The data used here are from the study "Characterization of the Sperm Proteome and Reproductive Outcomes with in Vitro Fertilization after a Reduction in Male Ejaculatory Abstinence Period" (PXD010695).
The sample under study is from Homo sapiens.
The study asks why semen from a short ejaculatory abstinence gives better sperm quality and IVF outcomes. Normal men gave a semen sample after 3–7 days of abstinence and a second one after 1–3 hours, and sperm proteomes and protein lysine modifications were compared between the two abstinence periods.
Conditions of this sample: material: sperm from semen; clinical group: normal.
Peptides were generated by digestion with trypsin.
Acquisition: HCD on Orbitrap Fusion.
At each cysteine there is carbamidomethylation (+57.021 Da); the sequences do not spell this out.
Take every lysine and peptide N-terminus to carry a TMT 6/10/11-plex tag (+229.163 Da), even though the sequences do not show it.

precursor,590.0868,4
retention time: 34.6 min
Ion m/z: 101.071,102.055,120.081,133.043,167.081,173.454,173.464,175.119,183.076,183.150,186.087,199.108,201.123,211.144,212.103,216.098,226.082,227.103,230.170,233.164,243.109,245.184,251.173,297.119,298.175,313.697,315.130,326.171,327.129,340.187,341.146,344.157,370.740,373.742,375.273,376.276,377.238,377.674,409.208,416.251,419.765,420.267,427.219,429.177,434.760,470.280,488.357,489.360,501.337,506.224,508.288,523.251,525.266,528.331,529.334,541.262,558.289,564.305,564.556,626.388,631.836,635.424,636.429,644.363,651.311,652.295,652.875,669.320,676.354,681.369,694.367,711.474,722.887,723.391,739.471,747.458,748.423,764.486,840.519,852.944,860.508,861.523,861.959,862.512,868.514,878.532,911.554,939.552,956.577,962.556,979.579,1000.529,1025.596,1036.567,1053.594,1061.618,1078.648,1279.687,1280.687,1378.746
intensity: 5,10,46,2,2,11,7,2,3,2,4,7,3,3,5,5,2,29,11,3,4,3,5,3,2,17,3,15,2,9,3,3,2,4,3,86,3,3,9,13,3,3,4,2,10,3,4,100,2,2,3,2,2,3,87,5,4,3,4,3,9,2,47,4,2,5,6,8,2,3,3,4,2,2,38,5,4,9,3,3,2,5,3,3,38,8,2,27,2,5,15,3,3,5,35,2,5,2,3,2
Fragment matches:
376.276: y1 +K
489.360: y2 +L
245.184: y2++
636.429: y3 +F
764.486: y4 +Q
878.532: y5 +N
979.579: y6 +T
1078.648: y7 +V
652.875: y9++ +PE
416.251: b1 +W
529.334: b2 +L
626.388: b3 +P
739.471: b4 +L
868.514: b5 +E
939.552: b6 +A
1053.594: b7 +N
1279.687: b9 +PE
1378.746: b10 +V
747.458: y4-NH3
962.556: y6-NH3
1061.618: y7-NH3
644.363: y9-NH3++
1036.567: b7-NH3
501.337: a2
711.474: a4
840.519: a5
911.554: a6
1025.596: a7
183.150: internal LP-CO
186.087: internal AN
199.108: internal PE-CO
201.123: internal VT
211.144: internal LP
212.103: internal NP
216.098: internal TN
227.103: internal PE
243.109: internal NQ
297.119: internal EAN-H2O
315.130: internal EAN
326.171: internal PEV
340.187: internal PLE
341.146: internal NPE
344.157: internal TNQ
427.219: internal PEVT
525.266: internal PLEAN
541.262: internal PEVTN
669.320: internal PEVTNQ
101.071: immonium Q
102.055: immonium E
120.081: immonium F
230.170: intact tag
1280.687: b9 M+1
Proposed sequence: WLPLEANPEVTNQFLK, very high
Formula: C105[13C]8H175N23[15N]2O29
Bonds covered: 14 of 15
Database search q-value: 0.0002
Neutral mass: 2356.318 Da